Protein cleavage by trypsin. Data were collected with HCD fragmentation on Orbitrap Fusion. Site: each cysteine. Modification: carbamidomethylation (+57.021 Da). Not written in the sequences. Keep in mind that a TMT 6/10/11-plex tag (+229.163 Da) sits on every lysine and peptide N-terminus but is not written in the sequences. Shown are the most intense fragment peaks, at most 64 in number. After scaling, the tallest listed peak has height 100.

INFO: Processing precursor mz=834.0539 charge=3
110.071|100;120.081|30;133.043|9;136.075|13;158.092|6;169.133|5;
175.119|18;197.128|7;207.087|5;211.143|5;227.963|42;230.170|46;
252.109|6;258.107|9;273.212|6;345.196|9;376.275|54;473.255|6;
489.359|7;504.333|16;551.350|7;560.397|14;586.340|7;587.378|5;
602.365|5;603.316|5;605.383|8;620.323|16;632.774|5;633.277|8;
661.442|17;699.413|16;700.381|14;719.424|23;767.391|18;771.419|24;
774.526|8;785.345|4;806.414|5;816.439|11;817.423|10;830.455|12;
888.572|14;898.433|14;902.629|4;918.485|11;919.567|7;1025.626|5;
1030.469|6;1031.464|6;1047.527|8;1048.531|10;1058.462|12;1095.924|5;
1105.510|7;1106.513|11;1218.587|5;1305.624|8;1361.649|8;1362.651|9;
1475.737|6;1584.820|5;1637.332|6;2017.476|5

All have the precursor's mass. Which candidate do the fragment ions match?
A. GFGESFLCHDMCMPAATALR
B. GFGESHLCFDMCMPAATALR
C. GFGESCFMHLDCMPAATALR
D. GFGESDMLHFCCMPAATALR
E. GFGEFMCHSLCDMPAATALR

E, which is GFGEFMCHSLCDMPAATALR. A count of matched b and y ions gives 5 for A, 5 for B, 7 for C, 5 for D and 11 for E.

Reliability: 99%
Explained peaks: 110.07 H immonium | 120.08 F immonium | 133.04 C(cam) immonium | 158.09 y1-NH3 | 175.12 y1 | 230.17 tag ion | 602.37 y6 | 620.32 b4 | 632.77 b9-H2O²⁺ | 633.28 b9-H2O²⁺ M+1 | 699.41 y7 | 767.39 b5 | 830.46 y8 | 898.43 b6 | 1030.47 a7 | 1031.46 a7 M+1 | 1058.46 b7 | 1105.51 y10 | 1218.59 y11 | 1305.62 y12